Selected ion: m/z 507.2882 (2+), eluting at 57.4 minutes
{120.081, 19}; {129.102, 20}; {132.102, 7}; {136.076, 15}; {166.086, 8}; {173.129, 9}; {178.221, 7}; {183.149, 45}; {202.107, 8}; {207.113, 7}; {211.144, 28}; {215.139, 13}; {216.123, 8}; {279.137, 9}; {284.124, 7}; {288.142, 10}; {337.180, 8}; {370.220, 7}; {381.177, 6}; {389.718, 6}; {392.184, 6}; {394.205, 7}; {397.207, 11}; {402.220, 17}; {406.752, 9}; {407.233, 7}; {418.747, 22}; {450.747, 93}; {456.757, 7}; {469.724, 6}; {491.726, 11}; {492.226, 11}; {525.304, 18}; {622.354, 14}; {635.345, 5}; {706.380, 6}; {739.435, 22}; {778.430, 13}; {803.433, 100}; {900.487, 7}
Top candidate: LPPADLKM(+15.99)L (confident)
Modified residues: oxidation on M8
Elemental formula: C46H80N10O13S
Calculated monoisotopic mass: 1012.5627 Da
Precursor mass error: -0.8 ppm
Intensity explained: 70%
Bonds covered: 7 of 8
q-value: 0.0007
Species: Homo sapiens
Measured neutral mass: 1012.562 Da
Order not fixed by the main ion series: D5-L6
Identified fragments: 132.102 [y1 +L], 279.137 [y2 +M(+15.99)], 407.233 [y3 +K], 635.345 [y5 +DL], 706.380 [y6 +A], 803.433 [y7 +P], 402.220 [y7(2+)], 900.487 [y8 +P], 450.747 [y8(2+)], 211.144 [b2 +LP], 215.139 [y2-CH4SO], 739.435 [y7-CH4SO], 370.220 [y7-CH4SO(2+)], 418.747 [y8-CH4SO(2+)], 183.149 [a2], 284.124 [int PAD], 381.177 [int PPAD], 397.207 [int PADL], 525.304 [int PADLK], 622.354 [int PPADLK]

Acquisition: The sample was obtained from Homo sapiens. Protease digestion: not performed. The mass spectrometer used was Orbitrap Fusion Lumos, with HCD as the fragmentation method.